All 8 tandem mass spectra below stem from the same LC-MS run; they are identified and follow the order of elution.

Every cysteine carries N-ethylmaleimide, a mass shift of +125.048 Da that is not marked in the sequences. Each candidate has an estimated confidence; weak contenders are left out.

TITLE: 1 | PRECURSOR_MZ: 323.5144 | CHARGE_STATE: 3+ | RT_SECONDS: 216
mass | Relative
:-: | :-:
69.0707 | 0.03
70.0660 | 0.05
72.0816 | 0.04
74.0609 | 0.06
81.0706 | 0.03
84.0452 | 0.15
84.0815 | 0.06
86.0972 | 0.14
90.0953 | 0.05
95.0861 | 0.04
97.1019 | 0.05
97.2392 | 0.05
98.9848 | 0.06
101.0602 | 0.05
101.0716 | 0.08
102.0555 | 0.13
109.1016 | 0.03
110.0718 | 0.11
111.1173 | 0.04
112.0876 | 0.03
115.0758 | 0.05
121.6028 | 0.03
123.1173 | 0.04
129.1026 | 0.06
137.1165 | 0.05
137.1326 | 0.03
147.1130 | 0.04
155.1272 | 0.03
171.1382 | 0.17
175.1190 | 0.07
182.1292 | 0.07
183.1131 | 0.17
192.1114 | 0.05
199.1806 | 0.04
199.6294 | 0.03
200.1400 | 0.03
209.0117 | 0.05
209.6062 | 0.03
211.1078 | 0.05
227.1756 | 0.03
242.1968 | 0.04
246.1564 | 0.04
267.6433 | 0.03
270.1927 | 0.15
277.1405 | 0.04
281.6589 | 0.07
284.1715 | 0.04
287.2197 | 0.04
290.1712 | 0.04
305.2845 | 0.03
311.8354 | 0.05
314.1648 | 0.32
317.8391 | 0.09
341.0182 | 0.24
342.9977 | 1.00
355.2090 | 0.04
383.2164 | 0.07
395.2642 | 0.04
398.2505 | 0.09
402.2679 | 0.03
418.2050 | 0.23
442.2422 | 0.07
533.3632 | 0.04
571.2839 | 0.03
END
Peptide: RLQESAHK - 0.99
Modified residues: none
Molecular formula: C40H69N15O13
Explained intensity: 28%
Species: Drosophila melanogaster
Observed mass: 967.521 Da
Order taken from the database: R1-L2
Annotation: {"y1+": 147.11, "y1++": 74.06, "y2+": 284.17, "y3+": 355.21, "y4+": 442.24, "y5+": 571.28, "b2+": 270.19, "b3+": 398.25, "b3++": 199.63, "y1-H2O+": 129.10, "y5-H2O++": 277.14, "a2+": 242.20, "precursor-NH3+++": 317.84, "immonium E-H2O": 84.05, "immonium K-NH3": 84.08, "immonium L/I": 86.10, "immonium Q": 101.07, "immonium E": 102.06, "immonium H": 110.07, "immonium R-NH3": 112.09}

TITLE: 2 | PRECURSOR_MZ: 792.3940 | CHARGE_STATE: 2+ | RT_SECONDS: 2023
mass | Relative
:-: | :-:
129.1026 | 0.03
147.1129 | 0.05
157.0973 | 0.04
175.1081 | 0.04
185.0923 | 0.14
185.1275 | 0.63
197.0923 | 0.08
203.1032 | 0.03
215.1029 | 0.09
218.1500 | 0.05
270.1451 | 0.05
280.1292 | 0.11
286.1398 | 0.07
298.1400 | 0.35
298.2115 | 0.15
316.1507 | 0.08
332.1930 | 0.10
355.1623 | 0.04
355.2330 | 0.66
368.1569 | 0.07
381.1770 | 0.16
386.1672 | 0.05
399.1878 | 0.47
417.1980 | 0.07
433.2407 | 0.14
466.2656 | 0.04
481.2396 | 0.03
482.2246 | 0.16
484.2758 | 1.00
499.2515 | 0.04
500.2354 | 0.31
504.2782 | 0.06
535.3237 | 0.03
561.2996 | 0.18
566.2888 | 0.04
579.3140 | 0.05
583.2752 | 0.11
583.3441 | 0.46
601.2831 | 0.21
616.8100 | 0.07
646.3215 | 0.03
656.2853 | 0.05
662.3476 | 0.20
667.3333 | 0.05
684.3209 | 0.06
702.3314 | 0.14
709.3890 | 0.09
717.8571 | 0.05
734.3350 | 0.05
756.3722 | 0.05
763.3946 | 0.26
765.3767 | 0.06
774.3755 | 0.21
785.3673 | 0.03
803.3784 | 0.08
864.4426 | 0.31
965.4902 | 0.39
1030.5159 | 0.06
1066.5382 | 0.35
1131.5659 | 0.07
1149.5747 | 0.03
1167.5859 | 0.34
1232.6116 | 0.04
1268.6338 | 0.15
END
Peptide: [Acetyl]-ATTTTTTTTTGATNAK - 0.99
Modified residues: acetylation on the N-terminus
Molecular formula: C63H110N18O29
Explained intensity: 49%
Observed mass: 1582.773 Da
Order taken from the database: A1-T2
Annotation: {"y1+": 147.11, "y2+": 218.15, "y3+": 332.19, "y4+": 433.24, "y5+": 504.28, "y6+": 561.30, "y7+": 662.35, "y8+": 763.39, "y9+": 864.44, "y10+": 965.49, "y11+": 1066.54, "y12+": 1167.59, "y13+": 1268.63, "b2+": 215.10, "b3+": 316.15, "b4+": 417.20, "y1-H2O+": 129.10, "y12-H2O+": 1149.57, "b2-H2O+": 197.09, "b3-H2O+": 298.14, "b4-H2O+": 399.19, "b5-H2O+": 500.24, "b6-H2O+": 601.28, "b7-H2O+": 702.33, "b8-H2O+": 803.38, "int. TT-CO": 175.11, "int. TT-H2O": 185.09, "int. TT": 203.10}

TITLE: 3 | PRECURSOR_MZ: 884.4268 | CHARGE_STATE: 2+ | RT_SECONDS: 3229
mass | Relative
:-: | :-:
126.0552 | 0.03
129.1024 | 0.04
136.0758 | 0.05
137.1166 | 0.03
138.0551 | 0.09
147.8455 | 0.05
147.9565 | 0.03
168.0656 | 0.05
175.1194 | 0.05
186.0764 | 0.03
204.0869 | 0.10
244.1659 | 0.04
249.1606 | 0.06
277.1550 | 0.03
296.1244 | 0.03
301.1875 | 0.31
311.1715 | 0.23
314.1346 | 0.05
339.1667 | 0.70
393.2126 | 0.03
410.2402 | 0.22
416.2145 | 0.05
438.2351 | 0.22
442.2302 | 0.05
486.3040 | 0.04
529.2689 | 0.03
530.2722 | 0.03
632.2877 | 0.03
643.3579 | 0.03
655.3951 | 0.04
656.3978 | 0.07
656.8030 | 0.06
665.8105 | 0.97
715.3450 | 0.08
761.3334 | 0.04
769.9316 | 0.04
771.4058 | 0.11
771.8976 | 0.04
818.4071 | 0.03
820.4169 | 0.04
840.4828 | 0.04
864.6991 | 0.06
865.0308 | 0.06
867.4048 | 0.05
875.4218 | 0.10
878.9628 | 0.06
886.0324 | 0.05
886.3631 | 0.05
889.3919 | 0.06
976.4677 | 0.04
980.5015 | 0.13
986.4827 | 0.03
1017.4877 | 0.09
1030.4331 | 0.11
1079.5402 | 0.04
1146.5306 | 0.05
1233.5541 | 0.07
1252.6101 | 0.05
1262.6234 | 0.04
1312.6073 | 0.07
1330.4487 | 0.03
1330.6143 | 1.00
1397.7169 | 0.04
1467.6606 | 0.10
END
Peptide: [Gln->pyro-Glu]-QNLVPSEKQESEDGPK - 0.99
Modified residues: cyclisation to pyroglutamate on the N-terminus
Molecular formula: C74H118N20O30
Explained intensity: 70%
Species: Drosophila melanogaster
Observed mass: 1766.839 Da
Order taken from the database: Q1-L3, S11-E12, P15-K16
Annotation: {"y2+": 244.17, "y3+": 301.19, "y4+": 416.21, "y6+": 632.29, "y7+": 761.33, "y8+": 889.39, "y9+": 1017.49, "y10+": 1146.53, "y11+": 1233.55, "y12+": 1330.61, "y12++": 665.81, "y13++": 715.35, "b3+": 339.17, "b4+": 438.24, "b13+": 1467.66, "y1-H2O+": 129.10, "y12-H2O+": 1312.61, "y12-H2O++": 656.80, "a3+": 311.17, "a4+": 410.24, "precursor-H2O++": 875.42, "int. PSE-H2O": 296.12, "int. PSE": 314.13, "int. PSEK": 442.23}

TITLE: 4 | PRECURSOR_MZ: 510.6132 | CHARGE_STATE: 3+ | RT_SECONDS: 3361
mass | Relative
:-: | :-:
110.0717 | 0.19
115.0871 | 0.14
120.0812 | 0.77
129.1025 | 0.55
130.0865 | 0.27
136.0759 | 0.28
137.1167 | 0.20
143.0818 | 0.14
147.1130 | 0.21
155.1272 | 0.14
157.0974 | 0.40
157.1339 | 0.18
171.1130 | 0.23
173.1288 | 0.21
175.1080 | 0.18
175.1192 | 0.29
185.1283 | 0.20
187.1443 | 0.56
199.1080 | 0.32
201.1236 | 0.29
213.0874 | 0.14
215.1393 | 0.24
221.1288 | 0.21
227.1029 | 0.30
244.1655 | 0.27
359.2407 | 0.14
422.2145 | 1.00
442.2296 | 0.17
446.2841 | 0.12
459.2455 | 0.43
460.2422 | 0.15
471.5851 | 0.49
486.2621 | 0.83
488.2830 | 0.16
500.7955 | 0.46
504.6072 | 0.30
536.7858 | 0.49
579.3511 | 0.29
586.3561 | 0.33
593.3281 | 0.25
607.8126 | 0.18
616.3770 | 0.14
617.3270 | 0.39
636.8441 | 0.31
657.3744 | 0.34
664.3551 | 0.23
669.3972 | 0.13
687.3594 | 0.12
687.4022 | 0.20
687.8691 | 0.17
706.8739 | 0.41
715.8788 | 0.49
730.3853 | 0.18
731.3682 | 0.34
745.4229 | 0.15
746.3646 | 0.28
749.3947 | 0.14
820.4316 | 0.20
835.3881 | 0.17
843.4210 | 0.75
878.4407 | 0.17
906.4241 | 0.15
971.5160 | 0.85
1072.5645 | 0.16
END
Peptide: KVGTSLTPEEEALR - 0.99
Modified residues: none
Molecular formula: C65H112N18O24
Explained intensity: 21%
Observed mass: 1528.818 Da
Order taken from the database: K1-L6, A12-L13
Annotation: {"y1+": 175.12, "y3+": 359.24, "y4+": 488.28, "y5+": 617.33, "y6+": 746.36, "y7+": 843.42, "y7++": 422.21, "b6+": 586.36, "b7+": 687.40, "b7-H2O+": 669.40, "precursor-H2O+++": 504.61}

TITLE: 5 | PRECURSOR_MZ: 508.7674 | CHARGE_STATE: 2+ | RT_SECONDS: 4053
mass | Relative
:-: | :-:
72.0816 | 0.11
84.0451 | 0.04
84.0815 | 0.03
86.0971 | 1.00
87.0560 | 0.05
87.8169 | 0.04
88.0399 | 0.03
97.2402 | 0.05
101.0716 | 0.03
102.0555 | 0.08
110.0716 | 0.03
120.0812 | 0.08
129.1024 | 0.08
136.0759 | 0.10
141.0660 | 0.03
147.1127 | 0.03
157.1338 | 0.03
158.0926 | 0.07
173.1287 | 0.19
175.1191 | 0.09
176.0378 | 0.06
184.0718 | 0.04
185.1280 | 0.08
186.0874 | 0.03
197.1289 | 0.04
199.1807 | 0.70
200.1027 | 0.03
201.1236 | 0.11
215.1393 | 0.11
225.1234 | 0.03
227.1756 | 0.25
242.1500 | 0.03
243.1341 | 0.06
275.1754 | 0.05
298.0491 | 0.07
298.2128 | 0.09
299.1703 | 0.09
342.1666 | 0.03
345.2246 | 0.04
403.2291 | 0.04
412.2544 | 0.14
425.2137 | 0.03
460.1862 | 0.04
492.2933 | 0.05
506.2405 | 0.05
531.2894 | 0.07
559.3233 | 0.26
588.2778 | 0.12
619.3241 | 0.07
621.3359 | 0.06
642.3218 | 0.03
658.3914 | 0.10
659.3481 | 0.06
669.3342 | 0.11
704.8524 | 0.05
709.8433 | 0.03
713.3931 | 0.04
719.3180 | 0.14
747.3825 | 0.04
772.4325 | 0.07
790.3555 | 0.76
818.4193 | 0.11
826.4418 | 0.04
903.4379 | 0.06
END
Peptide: IIAMYYSR - 0.99
Modified residues: none
Molecular formula: C47H73N11O12S
Explained intensity: 53%
Species: Drosophila melanogaster
Observed mass: 1015.520 Da
Order taken from the database: Y6-S7
Annotation: {"y1+": 175.12, "y3+": 425.21, "y4+": 588.28, "y5+": 719.32, "y6+": 790.36, "y7+": 903.44, "b2+": 227.18, "b3+": 298.21, "y1-NH3+": 158.09, "a2+": 199.18, "int. IA-CO": 157.13, "int. IA": 185.13, "immonium L/I": 86.10, "immonium Y": 136.08}

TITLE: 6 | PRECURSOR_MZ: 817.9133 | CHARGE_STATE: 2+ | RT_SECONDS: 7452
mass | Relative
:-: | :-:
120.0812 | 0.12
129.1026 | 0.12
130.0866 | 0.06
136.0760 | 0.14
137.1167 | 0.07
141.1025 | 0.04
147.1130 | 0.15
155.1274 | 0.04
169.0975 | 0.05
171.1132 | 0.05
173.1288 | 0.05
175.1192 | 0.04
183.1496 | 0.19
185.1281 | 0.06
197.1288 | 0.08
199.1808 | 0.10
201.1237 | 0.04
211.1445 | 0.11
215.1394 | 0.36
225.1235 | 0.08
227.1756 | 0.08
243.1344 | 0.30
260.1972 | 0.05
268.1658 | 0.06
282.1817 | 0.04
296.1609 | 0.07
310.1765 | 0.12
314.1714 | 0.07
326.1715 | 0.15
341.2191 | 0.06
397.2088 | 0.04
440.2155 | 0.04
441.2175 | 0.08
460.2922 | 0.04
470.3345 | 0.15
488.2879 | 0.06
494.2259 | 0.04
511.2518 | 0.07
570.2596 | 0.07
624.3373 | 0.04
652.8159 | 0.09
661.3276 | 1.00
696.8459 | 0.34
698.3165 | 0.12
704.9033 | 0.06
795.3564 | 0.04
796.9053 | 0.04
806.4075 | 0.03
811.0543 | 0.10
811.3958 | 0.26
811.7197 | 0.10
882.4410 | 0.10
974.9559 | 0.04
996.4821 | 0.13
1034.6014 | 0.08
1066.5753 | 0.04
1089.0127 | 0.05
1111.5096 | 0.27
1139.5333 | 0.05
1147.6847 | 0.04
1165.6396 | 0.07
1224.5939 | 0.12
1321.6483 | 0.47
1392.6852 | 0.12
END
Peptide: EIAPLDNAIQEMYK - 0.99
Modified residues: none
Molecular formula: C72H115N17O24S
Explained intensity: 75%
Species: Drosophila melanogaster
Observed mass: 1633.812 Da
Order taken from the database: E1-I2
Annotation: {"y1+": 147.11, "y2+": 310.18, "y3+": 441.22, "y4+": 570.26, "y5+": 698.32, "y6+": 811.40, "y7+": 882.44, "y8+": 996.48, "y9+": 1111.51, "y10+": 1224.59, "y11+": 1321.65, "y11++": 661.33, "y12+": 1392.69, "y12++": 696.85, "b2+": 243.13, "b3+": 314.17, "y1-H2O+": 129.10, "y1-NH3+": 130.09, "y11-NH3++": 652.82, "b2-H2O+": 225.12, "b3-H2O+": 296.16, "b8-H2O+": 806.41, "a2+": 215.14, "int. AP-CO": 141.10, "int. AP": 169.10, "int. PL-CO": 183.15, "int. IA": 185.13, "int. PL": 211.14, "int. IAP": 282.18, "int. PLD": 326.17, "int. APLD": 397.21, "int. PLDN": 440.22, "int. PLDNA": 511.25, "int. PLDNAI": 624.34, "immonium Y": 136.08}

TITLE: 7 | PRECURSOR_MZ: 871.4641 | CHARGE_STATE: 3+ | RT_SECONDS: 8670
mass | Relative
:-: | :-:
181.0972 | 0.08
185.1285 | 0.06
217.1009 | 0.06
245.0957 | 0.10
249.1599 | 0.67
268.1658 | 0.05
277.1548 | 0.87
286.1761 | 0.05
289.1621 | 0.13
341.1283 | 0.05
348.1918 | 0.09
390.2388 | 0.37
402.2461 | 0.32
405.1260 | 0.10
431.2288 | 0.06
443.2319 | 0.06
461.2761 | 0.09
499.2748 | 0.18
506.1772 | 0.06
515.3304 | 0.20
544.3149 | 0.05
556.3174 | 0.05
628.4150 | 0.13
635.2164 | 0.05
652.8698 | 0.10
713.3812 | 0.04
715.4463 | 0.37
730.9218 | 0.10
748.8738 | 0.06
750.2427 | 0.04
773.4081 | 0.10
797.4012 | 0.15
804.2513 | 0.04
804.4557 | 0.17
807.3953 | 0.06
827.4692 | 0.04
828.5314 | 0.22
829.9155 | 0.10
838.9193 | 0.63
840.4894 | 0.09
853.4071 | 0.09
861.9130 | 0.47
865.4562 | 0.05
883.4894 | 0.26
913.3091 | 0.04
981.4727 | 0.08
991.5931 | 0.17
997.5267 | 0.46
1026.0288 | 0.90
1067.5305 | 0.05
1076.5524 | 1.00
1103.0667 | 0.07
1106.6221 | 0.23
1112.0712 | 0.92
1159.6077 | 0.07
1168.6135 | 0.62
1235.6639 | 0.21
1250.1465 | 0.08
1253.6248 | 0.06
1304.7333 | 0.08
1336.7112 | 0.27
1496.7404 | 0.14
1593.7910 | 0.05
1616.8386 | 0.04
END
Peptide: IYLATGCSAFRPPIPGVNLENVR - 0.90
Modified residues: only the fixed ones
Molecular formula: C118H186N32O33S
Explained intensity: 54%
Observed mass: 2611.370 Da
Order taken from the database: G6-C7, S8-A9, P12-I14, P15-R23
Annotation: {"y9++": 499.27, "y12+": 1304.73, "y12++": 652.87, "y13++": 730.92, "y14++": 804.46, "y16++": 883.49, "y18++": 1026.03, "y19++": 1076.55, "y20++": 1112.07, "y21++": 1168.61, "y22++": 1250.15, "b2+": 277.15, "b3+": 390.24, "b4+": 461.28, "y20-H2O++": 1103.07, "y21-H2O++": 1159.61, "b5-H2O+": 544.31, "a2+": 249.16, "precursor-H2O+++": 865.46, "int. LA": 185.13, "int. IPG": 268.17, "int. LAT": 286.18, "int. YLA": 348.19}

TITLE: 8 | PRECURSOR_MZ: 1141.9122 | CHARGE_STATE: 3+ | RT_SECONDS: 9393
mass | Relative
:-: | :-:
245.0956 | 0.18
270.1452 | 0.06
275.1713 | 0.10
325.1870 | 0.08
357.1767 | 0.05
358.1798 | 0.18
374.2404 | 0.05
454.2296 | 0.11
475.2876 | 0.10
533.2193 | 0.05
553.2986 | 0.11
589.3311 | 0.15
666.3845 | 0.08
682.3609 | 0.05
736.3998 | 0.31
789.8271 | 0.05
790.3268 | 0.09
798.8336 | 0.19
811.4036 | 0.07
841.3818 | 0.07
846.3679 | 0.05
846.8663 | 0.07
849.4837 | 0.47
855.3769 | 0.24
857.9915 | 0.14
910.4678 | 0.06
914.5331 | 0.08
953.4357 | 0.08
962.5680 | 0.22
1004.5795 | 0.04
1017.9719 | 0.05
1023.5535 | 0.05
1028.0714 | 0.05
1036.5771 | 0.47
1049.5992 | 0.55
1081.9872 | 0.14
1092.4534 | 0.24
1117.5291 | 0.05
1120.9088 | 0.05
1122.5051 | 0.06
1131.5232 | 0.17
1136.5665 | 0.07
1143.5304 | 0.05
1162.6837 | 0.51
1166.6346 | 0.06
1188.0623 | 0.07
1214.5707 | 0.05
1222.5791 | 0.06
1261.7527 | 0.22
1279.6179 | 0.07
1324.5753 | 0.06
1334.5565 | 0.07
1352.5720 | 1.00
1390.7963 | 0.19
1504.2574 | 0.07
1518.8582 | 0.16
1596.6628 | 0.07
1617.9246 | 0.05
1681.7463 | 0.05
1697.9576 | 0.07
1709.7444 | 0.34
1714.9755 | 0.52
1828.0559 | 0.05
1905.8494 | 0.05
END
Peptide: TGTGTDSDRNSPYPM[Oxidation]LPVQEVLSIIFNTVQK - 0.99
Modified residues: oxidation on M15
Molecular formula: C149H239N39O51S
Explained intensity: 92%
Species: Drosophila melanogaster
Observed mass: 3422.715 Da
Order taken from the database: T1-D6, S7-S11, P12-Y13, P14-M15, Q30-K31
Annotation: {"y2+": 275.17, "y3+": 374.24, "y4+": 475.29, "y5+": 589.33, "y6+": 736.40, "y7+": 849.48, "y8+": 962.57, "y9+": 1049.60, "y10+": 1162.68, "y11+": 1261.75, "y12+": 1390.80, "y13+": 1518.86, "y14+": 1617.92, "y15+": 1714.98, "y15++": 857.99, "y16+": 1828.06, "y16++": 914.53, "y18++": 1036.58, "y20++": 1166.63, "b6+": 533.22, "b11+": 1092.45, "b13+": 1352.57, "b15+": 1596.66, "b15++": 798.83, "b16+": 1709.74, "b16++": 855.38, "b18+": 1905.85, "b18++": 953.44, "b20++": 1081.99, "b21++": 1131.52, "b22++": 1188.06, "y15-NH3+": 1697.96, "y18-CH4SO++": 1004.58, "y18-NH3++": 1028.07, "b13-H2O+": 1334.56, "b15-H2O++": 789.83, "b15-NH3++": 790.33, "b16-H2O++": 846.37, "b16-NH3++": 846.87, "b23-H2O++": 1222.58, "b24-NH3++": 1279.62, "a13+": 1324.58, "a16+": 1681.75, "int. PM[Oxidation]": 245.10, "int. PVQ": 325.19, "int. VQE": 357.18, "int. PM[Oxidation]L": 358.18, "int. PVQE": 454.23, "int. PVQEV": 553.30, "int. PVQEVL": 666.38, "int. PM[Oxidation]LPVQ": 682.36}

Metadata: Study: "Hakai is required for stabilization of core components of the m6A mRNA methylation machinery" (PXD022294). The specimen is from Drosophila melanogaster. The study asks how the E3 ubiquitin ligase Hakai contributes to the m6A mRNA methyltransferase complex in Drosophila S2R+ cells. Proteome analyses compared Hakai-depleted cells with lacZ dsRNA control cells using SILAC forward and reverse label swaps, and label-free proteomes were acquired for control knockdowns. Recorded for this sample: strain: S2R+; material: cells; silac mix: Hakai knockdown (heavy) vs lacZ control knockdown (light), forward. Peptides were generated by digestion with trypsin. Acquisition details: instrument Q Exactive Plus, fragmentation HCD.